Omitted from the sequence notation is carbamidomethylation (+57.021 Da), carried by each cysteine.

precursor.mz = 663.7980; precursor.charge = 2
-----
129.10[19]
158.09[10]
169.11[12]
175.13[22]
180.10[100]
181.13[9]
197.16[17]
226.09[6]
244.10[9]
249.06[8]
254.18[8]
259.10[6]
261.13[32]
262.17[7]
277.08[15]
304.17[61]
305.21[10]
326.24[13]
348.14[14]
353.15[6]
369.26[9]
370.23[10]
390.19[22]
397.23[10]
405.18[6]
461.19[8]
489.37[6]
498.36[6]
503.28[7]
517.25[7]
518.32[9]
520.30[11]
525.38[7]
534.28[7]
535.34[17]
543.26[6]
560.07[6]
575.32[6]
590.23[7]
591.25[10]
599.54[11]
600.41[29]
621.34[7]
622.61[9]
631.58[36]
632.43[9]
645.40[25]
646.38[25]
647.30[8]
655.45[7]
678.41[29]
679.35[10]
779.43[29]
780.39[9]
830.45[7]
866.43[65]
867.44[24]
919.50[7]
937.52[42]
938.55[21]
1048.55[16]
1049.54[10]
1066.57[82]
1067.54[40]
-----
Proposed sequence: LM(ox)EASTGTTDER, near certain, 99%
Mods: oxidation on M2 | Formula: C51H87N15O24S | Calculated mass: 1325.5769 Da | Error: +3.4 ppm | Matched intensity: 48% | Cleavages seen: 9 of 11 | Protein's organism: Trypanosoma brucei | Residues whose order the peaks leave open: L1-M2, T9-D10
Ions assigned:
-----
129.10[19] <?>
158.09[10] <y(1)-NH3>
169.11[12] <?>
175.13[22] <y(1)>
180.10[100] <?>
181.13[9] <?>
197.16[17] <?>
226.09[6] <?>
244.10[9] <?>
249.06[8] <?>
254.18[8] <?>
259.10[6] <?>
261.13[32] <b(2)>
262.17[7] <?>
277.08[15] <?>
304.17[61] <y(2)>
305.21[10] <?>
326.24[13] <?>
348.14[14] <?>
353.15[6] <?>
369.26[9] <?>
370.23[10] <?>
390.19[22] <b(3)>
397.23[10] <?>
405.18[6] <?>
461.19[8] <b(4)>
489.37[6] <?>
498.36[6] <?>
503.28[7] <y(4)-NH3>
517.25[7] <?>
518.32[9] <?>
520.30[11] <y(4)>
525.38[7] <?>
534.28[7] <?>
535.34[17] <?>
543.26[6] <?>
560.07[6] <?>
575.32[6] <?>
590.23[7] <?>
591.25[10] <?>
599.54[11] <?>
600.41[29] <?>
621.34[7] <y(5)>
622.61[9] <?>
631.58[36] <?>
632.43[9] <?>
645.40[25] <?>
646.38[25] <?>
647.30[8] <?>
655.45[7] <?>
678.41[29] <y(6)>
679.35[10] <y(6) M+1>
779.43[29] <y(7)>
780.39[9] <y(7) M+1>
830.45[7] <?>
866.43[65] <y(8)>
867.44[24] <y(8) M+1>
919.50[7] <y(9)-H2O>
937.52[42] <y(9)>
938.55[21] <y(9) M+1>
1048.55[16] <?>
1049.54[10] <?>
1066.57[82] <y(10)>
1067.54[40] <y(10) M+1>
-----

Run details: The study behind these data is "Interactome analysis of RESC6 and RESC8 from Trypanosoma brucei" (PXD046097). The sample was prepared from Trypanosoma brucei. Digest: trypsin. The instrument was Orbitrap Fusion Lumos, and the fragmentation method was HCD. Fragment tolerance: 0.5 m/z.